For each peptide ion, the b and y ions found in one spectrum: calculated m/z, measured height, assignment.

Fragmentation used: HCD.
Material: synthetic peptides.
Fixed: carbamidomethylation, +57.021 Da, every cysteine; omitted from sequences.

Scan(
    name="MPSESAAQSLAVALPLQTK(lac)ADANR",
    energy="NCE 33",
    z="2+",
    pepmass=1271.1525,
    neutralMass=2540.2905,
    ms2={175.12: (12, "y1"), 289.16: (5, "y2"), 316.13: (5, "b3"), 360.20: (36, "y3"), 445.18: (5, "b4"), 475.23: (5, "y4"), 532.21: (6, "b5"), 546.26: (7, "y5"), 603.24: (8, "b6"), 674.28: (5, "b7"), 802.34: (8, "b8"), 847.43: (8, "y7"), 975.49: (5, "y8"), 1002.46: (5, "b10"), 1073.49: (4, "b11"), 1088.57: (5, "y9"), 1185.62: (100, "y10"), 1298.71: (31, "y11"), 1369.74: (51, "y12"), 1468.81: (26, "y13"), 1539.85: (36, "y14"), 1652.93: (19, "y15"), 1739.96: (23, "y16"), 1868.02: (10, "y17"), 1939.06: (10, "y18")}
)

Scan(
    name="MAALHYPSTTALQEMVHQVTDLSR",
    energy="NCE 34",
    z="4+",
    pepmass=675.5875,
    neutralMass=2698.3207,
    ms2={175.12: (100, "y1"), 203.08: (24, "b2"), 262.15: (25, "y2"), 274.12: (16, "b3"), 344.17: (20, "b6 2+"), 375.24: (58, "y3"), 478.25: (33, "y8 2+"), 490.26: (23, "y4"), 524.26: (21, "b5"), 591.31: (34, "y5"), 610.31: (21, "y16 3+"), 687.33: (55, "b6"), 690.38: (52, "y6"), 721.86: (44, "y12 2+"), 778.40: (36, "y13 2+"), 813.92: (18, "y14 2+"), 818.44: (50, "y7"), 955.50: (94, "y8"), 958.48: (26, "y17 2+"), 1054.56: (27, "y9"), 1144.55: (20, "b11"), 1185.60: (24, "y10")}
)

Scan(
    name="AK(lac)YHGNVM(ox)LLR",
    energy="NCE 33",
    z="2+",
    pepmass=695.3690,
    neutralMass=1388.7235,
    ms2={175.12: (45, "y1"), 272.16: (100, "b2"), 435.22: (22, "b3"), 478.26: (63, "y8 2+"), 559.79: (21, "y9 2+"), 572.28: (17, "b4"), 629.30: (8, "b5"), 659.85: (10, "y10 2+"), 743.35: (10, "b6"), 761.43: (8, "y6"), 818.46: (69, "y7"), 842.42: (12, "b7"), 955.51: (42, "y8"), 1118.58: (37, "y9")}
)

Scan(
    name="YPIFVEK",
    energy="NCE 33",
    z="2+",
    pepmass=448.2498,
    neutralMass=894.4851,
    ms2={147.11: (29, "y1"), 261.12: (13, "b2"), 276.16: (39, "y2"), 318.19: (1, "y5 2+"), 366.72: (59, "y6 2+"), 374.21: (2, "b3"), 375.22: (34, "y3"), 521.28: (3, "b4"), 522.29: (100, "y4"), 635.38: (54, "y5"), 732.43: (50, "y6"), 749.39: (2, "b6")}
)